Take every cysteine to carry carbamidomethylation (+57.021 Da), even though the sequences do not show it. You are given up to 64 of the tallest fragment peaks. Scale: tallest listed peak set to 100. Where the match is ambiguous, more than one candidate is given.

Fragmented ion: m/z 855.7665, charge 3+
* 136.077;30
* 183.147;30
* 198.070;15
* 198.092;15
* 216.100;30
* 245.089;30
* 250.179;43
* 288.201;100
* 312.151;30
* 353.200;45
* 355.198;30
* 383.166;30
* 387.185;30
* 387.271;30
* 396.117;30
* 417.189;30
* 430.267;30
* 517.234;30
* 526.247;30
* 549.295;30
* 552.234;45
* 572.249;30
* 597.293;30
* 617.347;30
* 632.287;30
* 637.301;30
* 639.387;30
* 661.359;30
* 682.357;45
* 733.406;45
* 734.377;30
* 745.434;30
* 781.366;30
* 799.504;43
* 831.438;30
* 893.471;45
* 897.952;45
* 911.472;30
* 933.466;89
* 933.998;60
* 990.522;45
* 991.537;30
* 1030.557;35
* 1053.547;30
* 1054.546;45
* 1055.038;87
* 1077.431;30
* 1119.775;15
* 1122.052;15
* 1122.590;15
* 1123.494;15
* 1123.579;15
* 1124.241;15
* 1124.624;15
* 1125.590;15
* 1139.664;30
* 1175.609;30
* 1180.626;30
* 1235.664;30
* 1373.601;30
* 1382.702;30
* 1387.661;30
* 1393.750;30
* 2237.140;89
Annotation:
y_2	288.201
y_7	911.472
y_9	1180.626
y_14²⁺	897.952
y_15²⁺	933.466
y_17²⁺	1054.546
y_18	2237.140
y_19²⁺	1175.609
b_2	216.100
y_7-H2O	893.471
b_2-H2O	198.092
b_3-NH3	312.151
b_6-H2O	682.357
b_10-H2O	1123.579
y_17²⁺ M+1	1055.038
Leading candidate: NTLEEIAELQEDIRHLEEDLR (fairly confident, 90%)
Modified residues: none; Mass error: +2.3 ppm; Protein: Tektin (TEKT2, F1SV60); Position in protein: 285-305; Protein's organism: Sus scrofa; Measured neutral mass: 2564.278 Da; Order not shown by the fragments: N1-T2, E5-I6, E8-D12, I13-R14, H15-D19, L20-R21

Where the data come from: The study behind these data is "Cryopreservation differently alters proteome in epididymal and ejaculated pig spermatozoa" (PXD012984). The sample was prepared from Sus scrofa domesticus. Sperm pellets extracted in urea/thiourea/CHAPS buffer, cleaned by 1D SDS-PAGE, in-gel trypsin digestion; nanoLC C18 180 min gradient on TripleTOF 5600, data-dependent acquisition for the spectral library and SWATH for quantification. Experimental condition: material: spermatozoa. enzyme=trypsin. Measured on TripleTOF 5600.